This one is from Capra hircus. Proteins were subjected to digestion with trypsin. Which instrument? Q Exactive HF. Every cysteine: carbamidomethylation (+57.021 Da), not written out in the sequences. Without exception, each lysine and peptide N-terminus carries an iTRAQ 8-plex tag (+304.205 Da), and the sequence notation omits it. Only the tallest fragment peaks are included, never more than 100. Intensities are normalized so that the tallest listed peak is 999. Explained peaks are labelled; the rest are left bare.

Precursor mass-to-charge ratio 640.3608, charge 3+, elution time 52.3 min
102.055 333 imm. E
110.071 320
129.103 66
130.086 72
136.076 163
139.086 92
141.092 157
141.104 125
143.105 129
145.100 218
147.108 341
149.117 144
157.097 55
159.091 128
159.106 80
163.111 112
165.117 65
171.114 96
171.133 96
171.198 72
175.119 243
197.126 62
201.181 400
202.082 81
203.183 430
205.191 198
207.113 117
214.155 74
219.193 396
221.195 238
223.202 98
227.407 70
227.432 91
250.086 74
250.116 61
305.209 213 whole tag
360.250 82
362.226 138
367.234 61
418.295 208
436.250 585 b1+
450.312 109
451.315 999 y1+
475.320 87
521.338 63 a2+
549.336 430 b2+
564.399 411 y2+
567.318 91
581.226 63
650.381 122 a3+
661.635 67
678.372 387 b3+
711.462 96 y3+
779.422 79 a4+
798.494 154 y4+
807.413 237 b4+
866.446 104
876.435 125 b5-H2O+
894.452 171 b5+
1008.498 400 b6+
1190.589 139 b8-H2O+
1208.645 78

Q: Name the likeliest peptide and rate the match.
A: MLEESNLSFLK
Reliability: almost certain

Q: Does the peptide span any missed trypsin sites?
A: It has none.

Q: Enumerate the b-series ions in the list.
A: b1, b2, b3, b4, b5 and b6.

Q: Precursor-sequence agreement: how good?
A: Error in ppm: -4.7 (calculated m/z 640.3638).

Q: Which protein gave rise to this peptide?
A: Caspase 8 (A0A8C2NF24), residues 53 to 63 (not unique: other genes encoding it, 4).